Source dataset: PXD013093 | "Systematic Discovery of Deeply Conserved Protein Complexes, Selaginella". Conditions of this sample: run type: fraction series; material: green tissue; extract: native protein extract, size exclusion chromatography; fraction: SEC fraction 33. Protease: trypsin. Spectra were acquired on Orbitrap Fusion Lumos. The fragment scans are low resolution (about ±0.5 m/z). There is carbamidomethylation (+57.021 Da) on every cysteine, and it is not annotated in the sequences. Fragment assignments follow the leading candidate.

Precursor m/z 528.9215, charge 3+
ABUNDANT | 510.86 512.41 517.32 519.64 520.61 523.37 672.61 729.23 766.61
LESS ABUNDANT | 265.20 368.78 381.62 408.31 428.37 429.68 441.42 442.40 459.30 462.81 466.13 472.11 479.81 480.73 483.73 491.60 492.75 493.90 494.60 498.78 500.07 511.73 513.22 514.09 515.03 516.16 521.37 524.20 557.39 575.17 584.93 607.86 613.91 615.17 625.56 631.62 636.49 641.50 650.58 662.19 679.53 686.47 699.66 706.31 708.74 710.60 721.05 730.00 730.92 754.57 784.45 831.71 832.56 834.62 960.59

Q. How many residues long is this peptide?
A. It has 13 residues.

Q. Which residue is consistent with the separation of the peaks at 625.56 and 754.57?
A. The gap amounts to 129.01; the matching residue is glutamate (E) at residue mass 129.04.

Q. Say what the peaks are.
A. y3 (441.42); y4 (512.41); y5 (625.56); y6 (754.57); y8 2+ (492.75); y9 2+ (557.39); y10 2+ (615.17); y11 2+ (672.61); y12 2+ (729.23); b7 (831.71); b8 (960.59); b11 2+ (641.50); b12 2+ (706.31); precursor-H2O 3+ (523.37); y4 isotope (513.22); b7 isotope (832.56)

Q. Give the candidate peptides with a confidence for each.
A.
#1 KLDDETEELAHER | 99%

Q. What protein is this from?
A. HTH cro/C1-type domain-containing protein (SELMODRAFT_140650, D8QS84), residues 64 to 76; the same sequence is also encoded elsewhere (other genes: 1).

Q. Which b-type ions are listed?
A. b7, b8, b11 and b12.

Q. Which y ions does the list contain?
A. y3, y4, y5, y6, y8, y9, y10, y11 and y12.